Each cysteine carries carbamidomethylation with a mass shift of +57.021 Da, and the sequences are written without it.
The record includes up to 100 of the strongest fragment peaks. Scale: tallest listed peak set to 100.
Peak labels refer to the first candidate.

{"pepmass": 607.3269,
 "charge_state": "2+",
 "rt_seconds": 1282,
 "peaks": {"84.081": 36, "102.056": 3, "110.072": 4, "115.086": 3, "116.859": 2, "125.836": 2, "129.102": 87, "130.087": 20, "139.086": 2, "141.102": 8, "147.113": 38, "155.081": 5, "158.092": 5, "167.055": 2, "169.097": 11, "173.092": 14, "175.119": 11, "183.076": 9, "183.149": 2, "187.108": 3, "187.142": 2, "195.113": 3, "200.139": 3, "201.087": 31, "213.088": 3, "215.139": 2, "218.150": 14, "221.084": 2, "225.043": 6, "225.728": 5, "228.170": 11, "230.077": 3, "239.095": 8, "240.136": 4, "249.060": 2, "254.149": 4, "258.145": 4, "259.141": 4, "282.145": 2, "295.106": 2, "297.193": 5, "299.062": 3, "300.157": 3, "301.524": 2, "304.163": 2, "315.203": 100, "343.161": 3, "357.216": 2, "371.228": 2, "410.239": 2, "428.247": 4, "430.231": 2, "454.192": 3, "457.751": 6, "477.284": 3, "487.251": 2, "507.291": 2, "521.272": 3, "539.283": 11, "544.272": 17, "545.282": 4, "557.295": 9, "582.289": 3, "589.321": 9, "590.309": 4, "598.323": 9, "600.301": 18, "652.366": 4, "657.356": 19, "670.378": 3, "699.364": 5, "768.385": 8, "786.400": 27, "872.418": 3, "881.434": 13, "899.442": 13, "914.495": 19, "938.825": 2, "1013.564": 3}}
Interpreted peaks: 315.20 -> y3 | 129.10 -> y1-H2O | 147.11 -> y1 | 84.08 -> K-NH3 immonium | 201.09 -> b2 | 786.40 -> y8 | 130.09 -> y1-NH3 | 914.50 -> y9 | 657.36 -> y7 | 544.27 -> y6 | 218.15 -> y2 | 173.09 -> a2 | 881.43 -> b9-H2O | 899.44 -> b9 | 228.17 -> int VK | 539.28 -> b5-H2O | 169.10 -> int PA | 598.32 -> precursor-H2O++ | 183.08 -> b2-H2O | 557.30 -> b5 | 141.10 -> int PA-CO | 768.39 -> y8-H2O | 457.75 -> y9++ | 297.19 -> y3-H2O | 428.25 -> b4 | 652.37 -> b6-H2O | 258.15 -> int KE | 240.14 -> int KE-H2O | 343.16 -> int LGGD | 200.14 -> y2-H2O | 300.16 -> b3 | 670.38 -> b6 | 230.08 -> int GGD | 1013.56 -> y10 | 102.06 -> a1 | 213.09 -> int DP | 371.23 -> int KEL | 410.24 -> b4-H2O | 487.25 -> y5 | 357.22 -> int VKE | 282.15 -> b3-H2O | 507.29 -> y10++ | 430.23 -> y4
Top candidate: EAVKELGGDPAK, probability 99%
Error: +3.5 ppm | Explained intensity: 80% | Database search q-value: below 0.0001 | Source protein: Aconitate hydratase (acnA, A0ABY6IE04) | Neutral mass: 1212.639 Da | Residues the ladder does not order: E1-A2

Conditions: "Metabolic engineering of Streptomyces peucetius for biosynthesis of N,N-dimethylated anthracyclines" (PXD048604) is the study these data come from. Species of origin: Streptomyces peucetius subsp. caesius. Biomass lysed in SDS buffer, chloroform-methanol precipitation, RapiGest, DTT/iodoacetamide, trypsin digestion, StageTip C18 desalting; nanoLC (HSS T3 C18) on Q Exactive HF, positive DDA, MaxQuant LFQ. Digestion was done with trypsin. Mass spectrometer Q Exactive HF, fragmentation HCD.